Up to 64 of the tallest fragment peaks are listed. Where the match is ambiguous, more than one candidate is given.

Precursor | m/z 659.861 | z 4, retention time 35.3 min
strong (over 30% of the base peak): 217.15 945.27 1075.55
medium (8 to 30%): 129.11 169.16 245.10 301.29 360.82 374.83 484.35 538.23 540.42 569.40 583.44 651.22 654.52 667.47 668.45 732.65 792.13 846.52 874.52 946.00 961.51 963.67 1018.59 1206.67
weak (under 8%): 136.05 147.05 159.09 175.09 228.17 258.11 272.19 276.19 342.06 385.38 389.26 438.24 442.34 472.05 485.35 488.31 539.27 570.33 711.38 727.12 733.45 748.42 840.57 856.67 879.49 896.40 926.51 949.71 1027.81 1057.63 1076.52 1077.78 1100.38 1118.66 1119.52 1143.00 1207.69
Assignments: y1 (175.09), y2 (272.19), y3 (385.38), y4 (484.35), y5 (583.44), y6 (711.38), y9 (926.51), y17++ (896.40), y18++ (945.27), b4 (438.24), b6 (748.42), b6++ (374.83), b14++ (792.13), b18++ (963.67), b19++ (1027.81), a8 (874.52), a9 (961.51), b3 or b5++ (301.29), y19++ or b19-H2O++ (1018.59), imm. Y (136.05)
Proposed sequence: GRSHYFPGSLRQPVQGSAQVVIPR
Match confidence: high, 99%
PTMs: none | Theoretical neutral mass: 2635.4095 Da | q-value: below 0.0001 | Precursor neutral mass: 2635.415 Da | Residues whose order the peaks leave open: G1-H4, Y5-F6, G8-V14, G16-A18

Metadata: The sample is from Mus musculus. The sample: strain: TX1072 female embryonic stem cell line or derived clone; material: embryonic stem cell nuclear extract; extract: anti-FLAG immunoprecipitation, on-bead digest. Digestion was done with trypsin. Which instrument and fragmentation? Orbitrap Fusion and HCD. Low-resolution MS/MS; allow 0.5 m/z on fragment masses.